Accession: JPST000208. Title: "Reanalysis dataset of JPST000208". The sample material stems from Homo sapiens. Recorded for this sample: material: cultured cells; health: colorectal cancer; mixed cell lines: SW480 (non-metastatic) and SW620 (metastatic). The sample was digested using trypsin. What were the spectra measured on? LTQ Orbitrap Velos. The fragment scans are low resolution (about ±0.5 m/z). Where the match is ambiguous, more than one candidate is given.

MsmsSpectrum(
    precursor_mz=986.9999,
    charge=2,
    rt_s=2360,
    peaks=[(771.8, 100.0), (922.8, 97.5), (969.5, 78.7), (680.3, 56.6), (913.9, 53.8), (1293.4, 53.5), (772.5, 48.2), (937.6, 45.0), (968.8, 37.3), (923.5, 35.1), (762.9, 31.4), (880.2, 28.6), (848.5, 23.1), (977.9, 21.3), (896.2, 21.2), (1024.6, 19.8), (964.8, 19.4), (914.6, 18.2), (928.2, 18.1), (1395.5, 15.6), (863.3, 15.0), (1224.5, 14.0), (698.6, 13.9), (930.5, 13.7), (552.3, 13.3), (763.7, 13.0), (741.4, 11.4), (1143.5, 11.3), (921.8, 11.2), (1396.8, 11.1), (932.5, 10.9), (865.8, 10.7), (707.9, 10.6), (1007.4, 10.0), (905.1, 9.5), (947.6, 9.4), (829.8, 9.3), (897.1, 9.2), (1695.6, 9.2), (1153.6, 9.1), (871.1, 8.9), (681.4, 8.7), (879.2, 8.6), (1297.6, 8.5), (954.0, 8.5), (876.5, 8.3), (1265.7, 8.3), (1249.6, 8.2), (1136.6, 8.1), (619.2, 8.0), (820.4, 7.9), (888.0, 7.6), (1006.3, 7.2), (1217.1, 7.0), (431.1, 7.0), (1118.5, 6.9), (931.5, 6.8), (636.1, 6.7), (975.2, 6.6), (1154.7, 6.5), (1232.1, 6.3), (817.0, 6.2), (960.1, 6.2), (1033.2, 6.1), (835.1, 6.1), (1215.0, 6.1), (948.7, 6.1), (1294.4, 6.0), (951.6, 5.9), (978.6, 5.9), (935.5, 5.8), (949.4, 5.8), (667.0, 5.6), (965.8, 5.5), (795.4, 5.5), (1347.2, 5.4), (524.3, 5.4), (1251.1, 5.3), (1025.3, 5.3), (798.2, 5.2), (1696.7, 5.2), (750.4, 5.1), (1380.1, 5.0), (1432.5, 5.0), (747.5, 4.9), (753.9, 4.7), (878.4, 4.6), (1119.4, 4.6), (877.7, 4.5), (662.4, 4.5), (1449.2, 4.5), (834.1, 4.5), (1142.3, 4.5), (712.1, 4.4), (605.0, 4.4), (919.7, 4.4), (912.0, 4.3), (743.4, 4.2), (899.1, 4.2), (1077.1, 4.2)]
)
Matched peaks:
771.8 → y13++
680.3 → y5
913.9 → b16++
1293.4 → b12
762.9 → y13-H2O++
880.2 → y15++
848.5 → b15++
977.9 → parent-H2O++
896.2 → y7
1024.6 → y8
1395.5 → y12
1224.5 → y10
698.6 → y12++
930.5 → y16++
1007.4 → y8-NH3
897.1 → y7 13C
1695.6 → b15
1153.6 → y9
681.4 → y5 13C
879.2 → y7-NH3
1006.3 → y8-H2O
431.1 → b4
1154.7 → y9 13C
1294.4 → b12 13C
949.4 → b9
795.4 → y6
524.3 → y4
1696.7 → b15 13C
1432.5 → b13-NH3
878.4 → y7-H2O
Best candidate: LTTDFGNAEKTDRFVMK 99%
Elemental formula: C86H137N23O28S
Error: +6.5 ppm
Share of listed intensity explained: 41%
Bond coverage: 13 of 16
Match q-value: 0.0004
Species: Homo sapiens